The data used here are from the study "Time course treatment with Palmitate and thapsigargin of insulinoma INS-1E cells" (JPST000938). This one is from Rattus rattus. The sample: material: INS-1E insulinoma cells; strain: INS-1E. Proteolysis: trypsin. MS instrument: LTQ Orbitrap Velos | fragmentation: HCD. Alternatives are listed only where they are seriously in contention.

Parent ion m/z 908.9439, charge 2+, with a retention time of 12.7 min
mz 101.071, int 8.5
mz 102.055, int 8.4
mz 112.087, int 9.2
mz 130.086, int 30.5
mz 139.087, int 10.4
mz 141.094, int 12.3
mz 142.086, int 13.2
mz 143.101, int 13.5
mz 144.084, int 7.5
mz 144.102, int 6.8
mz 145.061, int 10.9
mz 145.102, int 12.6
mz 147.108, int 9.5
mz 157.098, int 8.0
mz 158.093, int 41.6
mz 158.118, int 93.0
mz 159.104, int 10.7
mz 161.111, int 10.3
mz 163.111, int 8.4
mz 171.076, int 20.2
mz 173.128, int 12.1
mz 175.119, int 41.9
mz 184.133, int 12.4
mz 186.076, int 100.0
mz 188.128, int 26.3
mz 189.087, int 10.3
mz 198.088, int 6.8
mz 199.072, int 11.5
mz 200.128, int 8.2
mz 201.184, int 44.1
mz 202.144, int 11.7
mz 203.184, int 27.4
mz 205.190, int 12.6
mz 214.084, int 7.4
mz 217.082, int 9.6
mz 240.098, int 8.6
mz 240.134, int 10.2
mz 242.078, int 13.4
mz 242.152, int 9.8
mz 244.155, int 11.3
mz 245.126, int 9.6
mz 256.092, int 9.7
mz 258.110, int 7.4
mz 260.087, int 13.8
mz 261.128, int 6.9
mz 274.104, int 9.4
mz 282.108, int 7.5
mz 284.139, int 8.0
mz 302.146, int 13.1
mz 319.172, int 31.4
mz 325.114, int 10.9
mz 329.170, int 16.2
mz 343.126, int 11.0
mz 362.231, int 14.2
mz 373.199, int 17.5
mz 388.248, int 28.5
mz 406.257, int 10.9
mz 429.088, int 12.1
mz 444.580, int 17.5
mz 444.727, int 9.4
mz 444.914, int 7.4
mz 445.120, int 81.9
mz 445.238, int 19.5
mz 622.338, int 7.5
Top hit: (itraq8)-TTDGSLQSTSSEGSR
Probability: 90%
Next best: n/a
Mods: an iTRAQ 8-plex tag on the N-terminus
Theoretical neutral mass: 1815.8753 Da
Matched intensity: 16%
Backbone bonds with an ion: 4 of 14
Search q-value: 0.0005
Precursor neutral mass: 1815.873 Da
Residues whose order the peaks leave open: T2-D3, G4-E12, G13-S14
Matched peaks: 101.071 imm(Q), 102.055 imm(E), 112.087 imm(R-NH3), 158.093 y1-NH3, 175.119 y1, 245.126 y2-NH3, 302.146 y3-NH3, 319.172 y3, 406.257 b1, 622.338 b3